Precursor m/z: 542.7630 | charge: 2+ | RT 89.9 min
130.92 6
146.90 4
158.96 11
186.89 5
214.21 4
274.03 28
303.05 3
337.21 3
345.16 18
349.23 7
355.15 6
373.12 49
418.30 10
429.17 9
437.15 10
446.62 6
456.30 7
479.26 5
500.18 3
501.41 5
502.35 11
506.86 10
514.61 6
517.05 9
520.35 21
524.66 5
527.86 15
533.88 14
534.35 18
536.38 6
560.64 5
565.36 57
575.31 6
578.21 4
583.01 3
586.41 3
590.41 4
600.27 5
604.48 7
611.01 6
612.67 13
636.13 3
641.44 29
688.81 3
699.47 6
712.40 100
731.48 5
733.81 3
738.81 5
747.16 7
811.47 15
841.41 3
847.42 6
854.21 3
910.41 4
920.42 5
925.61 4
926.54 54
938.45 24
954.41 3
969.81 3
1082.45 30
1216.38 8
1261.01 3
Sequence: SADVFFDGVK
Match probability: 0.99
Modifications: none; Formula: C50H73N11O16; Share of listed intensity explained: 56%; Species: Desulfonema magnum; Measured neutral mass: 1083.511 Da
Fragment matches:
130.92 6 n/a
146.90 4 n/a
158.96 11 b2
186.89 5 n/a
214.21 4 n/a
274.03 28 b3
303.05 3 n/a
337.21 3 n/a
345.16 18 a4
349.23 7 n/a
355.15 6 b4-H2O
373.12 49 b4
418.30 10 y4
429.17 9 n/a
437.15 10 n/a
446.62 6 n/a
456.30 7 n/a
479.26 5 n/a
500.18 3 n/a
501.41 5 n/a
502.35 11 b5-H2O
506.86 10 n/a
514.61 6 n/a
517.05 9 n/a
520.35 21 b5
524.66 5 n/a
527.86 15 n/a
533.88 14 prec-H2O^2
534.35 18 n/a
536.38 6 n/a
560.64 5 n/a
565.36 57 y5
575.31 6 n/a
578.21 4 n/a
583.01 3 n/a
586.41 3 n/a
590.41 4 n/a
600.27 5 n/a
604.48 7 n/a
611.01 6 n/a
612.67 13 n/a
636.13 3 n/a
641.44 29 n/a
688.81 3 n/a
699.47 6 n/a
712.40 100 y6
731.48 5 n/a
733.81 3 n/a
738.81 5 n/a
747.16 7 n/a
811.47 15 y7
841.41 3 n/a
847.42 6 n/a
854.21 3 n/a
910.41 4 n/a
920.42 5 b9-H2O
925.61 4 n/a
926.54 54 y8
938.45 24 b9
954.41 3 n/a
969.81 3 n/a
1082.45 30 n/a
1216.38 8 n/a
1261.01 3 n/a

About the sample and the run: Sample origin: Desulfonema magnum str. Montpellier. The study asks how the sulfate-reducing Desulfobacteraceae family achieves its broad substrate range, using proteogenomics of six representative species grown on many substrates. This dataset holds shotgun proteomes of Desulfonema magnum cells grown with different single organic substrates (aliphatic acids and aromatic compounds), one run per substrate here. Conditions of this sample: material: cells; medium: butyrate; extract: whole-cell lysate, in-solution tryptic digest (shotgun). Proteins were proteolysed with trypsin. Note that the instrument was Bruker Daltonics amaZon series. The fragment scans are low resolution (about ±0.5 m/z).